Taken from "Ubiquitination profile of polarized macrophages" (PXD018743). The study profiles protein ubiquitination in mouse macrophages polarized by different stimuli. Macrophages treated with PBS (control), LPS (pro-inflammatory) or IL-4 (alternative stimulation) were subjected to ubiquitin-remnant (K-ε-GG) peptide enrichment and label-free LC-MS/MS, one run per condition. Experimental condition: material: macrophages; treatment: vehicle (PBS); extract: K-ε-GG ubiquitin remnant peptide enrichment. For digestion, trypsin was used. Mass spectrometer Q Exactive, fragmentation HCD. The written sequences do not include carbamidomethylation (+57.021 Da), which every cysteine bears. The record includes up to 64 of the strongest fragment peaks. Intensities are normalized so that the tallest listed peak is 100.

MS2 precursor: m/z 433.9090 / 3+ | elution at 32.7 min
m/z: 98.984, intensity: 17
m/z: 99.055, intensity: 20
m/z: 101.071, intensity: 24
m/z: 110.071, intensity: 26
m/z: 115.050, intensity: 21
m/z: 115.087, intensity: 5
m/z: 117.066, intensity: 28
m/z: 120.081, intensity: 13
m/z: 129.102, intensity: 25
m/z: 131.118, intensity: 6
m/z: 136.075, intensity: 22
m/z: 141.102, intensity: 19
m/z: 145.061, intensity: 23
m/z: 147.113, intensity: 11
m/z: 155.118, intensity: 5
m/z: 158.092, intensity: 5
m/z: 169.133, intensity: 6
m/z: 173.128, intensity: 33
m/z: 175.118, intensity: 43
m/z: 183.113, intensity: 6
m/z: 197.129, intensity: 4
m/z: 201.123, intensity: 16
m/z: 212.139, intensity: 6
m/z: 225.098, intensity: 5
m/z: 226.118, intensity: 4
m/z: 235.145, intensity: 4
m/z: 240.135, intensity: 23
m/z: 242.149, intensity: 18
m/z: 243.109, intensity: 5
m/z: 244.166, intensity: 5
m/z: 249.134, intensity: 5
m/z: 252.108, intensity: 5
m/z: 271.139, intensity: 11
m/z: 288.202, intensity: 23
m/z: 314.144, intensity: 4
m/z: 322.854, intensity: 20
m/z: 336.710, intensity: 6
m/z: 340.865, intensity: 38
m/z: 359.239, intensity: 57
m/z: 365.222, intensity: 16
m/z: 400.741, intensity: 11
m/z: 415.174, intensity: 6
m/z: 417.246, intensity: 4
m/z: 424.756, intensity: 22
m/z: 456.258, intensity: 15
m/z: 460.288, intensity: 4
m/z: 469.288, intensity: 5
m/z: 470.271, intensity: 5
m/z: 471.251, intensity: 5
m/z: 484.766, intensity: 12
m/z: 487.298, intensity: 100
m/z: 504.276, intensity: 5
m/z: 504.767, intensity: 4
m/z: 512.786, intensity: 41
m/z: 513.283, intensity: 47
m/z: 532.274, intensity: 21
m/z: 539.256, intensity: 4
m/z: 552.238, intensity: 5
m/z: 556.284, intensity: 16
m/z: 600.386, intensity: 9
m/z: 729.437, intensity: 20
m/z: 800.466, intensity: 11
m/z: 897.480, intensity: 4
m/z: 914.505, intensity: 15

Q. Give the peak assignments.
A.
y1: 175.12
y2: 288.20
y3: 359.24
y4: 487.30
y5: 729.44
y5²⁺: 365.22
y6: 800.47
y6²⁺: 400.74
y7: 914.51
b2: 145.06
y1-NH3: 158.09
y4-H2O: 469.29
y4-NH3: 470.27
y7-NH3: 897.48
y8-NH3²⁺: 513.28
b3-H2O: 240.14
a2: 117.07
int. SI-CO: 173.13
int. SI-H2O: 183.11
int. SI: 201.12
int. IQ: 242.15
int. QN: 243.11
int. QNA: 314.14
int. QNAK[GG]: 556.28
Imm-Q: 101.07

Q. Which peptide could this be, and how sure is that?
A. GSIQNAK[GG]QALR, secure

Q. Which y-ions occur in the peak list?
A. y1, y2, y3, y4, y5, y6 and y7.

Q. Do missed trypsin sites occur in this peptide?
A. It has none.

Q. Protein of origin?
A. Pecanex-like protein 1 (Pcnx1, Q9QYC1), residues 1971 to 1981; it is shared, with other genes numbering 1.